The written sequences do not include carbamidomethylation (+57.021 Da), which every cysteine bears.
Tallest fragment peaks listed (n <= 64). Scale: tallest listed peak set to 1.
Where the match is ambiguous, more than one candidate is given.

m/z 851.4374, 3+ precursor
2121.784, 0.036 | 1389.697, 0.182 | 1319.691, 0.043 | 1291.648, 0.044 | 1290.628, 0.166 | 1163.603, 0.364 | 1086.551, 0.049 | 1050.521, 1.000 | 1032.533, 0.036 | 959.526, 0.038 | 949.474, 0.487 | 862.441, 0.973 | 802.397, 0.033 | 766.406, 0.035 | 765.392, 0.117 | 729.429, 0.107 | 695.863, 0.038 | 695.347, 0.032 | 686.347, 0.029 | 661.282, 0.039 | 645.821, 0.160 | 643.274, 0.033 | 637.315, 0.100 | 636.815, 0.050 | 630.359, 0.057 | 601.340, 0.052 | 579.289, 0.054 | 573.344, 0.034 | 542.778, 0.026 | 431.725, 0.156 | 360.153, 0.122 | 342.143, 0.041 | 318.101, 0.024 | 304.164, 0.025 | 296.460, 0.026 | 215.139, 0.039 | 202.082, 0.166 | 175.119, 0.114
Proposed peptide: NSGTATEKPSLFGVITSPSVQFER
P(correct): 0.99
Molecular formula: C112H178N30O38 | Theoretical neutral mass: 2551.2918 Da | Intensity explained: 89% | Cleavages seen: 14 of 23 | Protein: Membrane protein YknW (yknW, O31709) | Protein's organism: Bacillus subtilis | Order taken from the database: N1-S2, G3-T4, A5-E7, K8-L11, S19-V20, Q21-F22
Assignments:
ion	m/z
y9	1050.52
y7	862.44
y8	949.47
y10	1163.60
b14	1389.70
b2	202.08
b13	1290.63
b13(2+)	645.82
y7(2+)	431.73
b4	360.15
y6	765.39
y1	175.12
b13-NH3(2+)	637.32
y4	579.29
b13-H2O(2+)	636.82
b11	1086.55
y12	1319.69
b4-H2O	342.14
int. IT	215.14
b7	661.28
b7-H2O	643.27
b14(2+)	695.35
b14-H2O(2+)	686.35
y2	304.16

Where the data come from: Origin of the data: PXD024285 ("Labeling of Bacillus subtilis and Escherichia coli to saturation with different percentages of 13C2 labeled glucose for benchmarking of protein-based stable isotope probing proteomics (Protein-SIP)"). The study covers Escherichia coli and Bacillus subtilis subsp. subtilis 6051-HGW. Sample conditions: strain: ATCC 6051; material: cells; medium: Bacillus minimal medium with glucose; treatment: glucose-2-13C labeling; dose: 0% 13C2 glucose (natural abundance). Digest: trypsin. Peptides were fragmented with HCD and the spectra were recorded on Q Exactive Plus.